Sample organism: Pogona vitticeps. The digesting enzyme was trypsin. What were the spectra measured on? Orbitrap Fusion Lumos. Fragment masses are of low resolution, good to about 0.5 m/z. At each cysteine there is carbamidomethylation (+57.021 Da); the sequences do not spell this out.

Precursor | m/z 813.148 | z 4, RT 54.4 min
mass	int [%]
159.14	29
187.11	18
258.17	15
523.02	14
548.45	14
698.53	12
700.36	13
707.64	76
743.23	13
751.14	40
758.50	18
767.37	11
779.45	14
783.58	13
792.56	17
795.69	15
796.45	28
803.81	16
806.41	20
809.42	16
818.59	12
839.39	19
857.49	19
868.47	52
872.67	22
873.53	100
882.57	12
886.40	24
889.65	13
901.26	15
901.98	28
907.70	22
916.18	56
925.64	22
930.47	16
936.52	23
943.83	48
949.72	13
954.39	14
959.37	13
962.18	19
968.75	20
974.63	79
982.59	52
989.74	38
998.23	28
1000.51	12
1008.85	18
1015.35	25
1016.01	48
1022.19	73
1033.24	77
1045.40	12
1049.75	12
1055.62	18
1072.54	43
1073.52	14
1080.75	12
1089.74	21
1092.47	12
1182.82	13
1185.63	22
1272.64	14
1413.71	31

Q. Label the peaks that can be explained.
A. y5 (548.45), y8 +PEV (873.53), y9 +T (974.63), y13 (1413.71), y13++ (707.64), y14++ +S (751.14), y16++ +DQ (872.67), y17++ +S (916.18), y18++ +F (989.74), y19++ +S (1033.24), y20++ +I (1089.74), y21++ +W (1182.82), y25+++ (936.52), y27+++ +AN (998.23), y28+++ +A (1022.19), b2 +SV (187.11), b3 +A (258.17), b9 (886.40), b10 +W (1072.54), b11 +I (1185.63), b12 +S (1272.64), y10-H2O (1055.62), b9-H2O (868.47), b8 or y7-H2O (758.50), y20-H2O++ or b20-NH3++ (1080.75), immonium W (159.14), b10 iso1 (1073.52)

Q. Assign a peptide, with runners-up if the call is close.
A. SVAANAEDKWISFSDQSPENVTPEVTSRGK
Confidence in the match: 99%

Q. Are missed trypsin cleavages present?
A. Missed cleavage count: 2; located after K9 and R28.

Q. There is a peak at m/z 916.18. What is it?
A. You are looking at y17++ at m/z 916.18, which corresponds to the last 17 residues (SDQSPENVTPEVTSRGK), charge 2+.

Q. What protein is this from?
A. SH3-containing GRB2-like protein 3-interacting protein 1 (SGIP1, A0ABM5G895), residues 294 to 323.

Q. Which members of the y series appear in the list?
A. y5, y8, y9, y13, y14, y16, y17, y18, y19, y20, y21, y25, y27 and y28.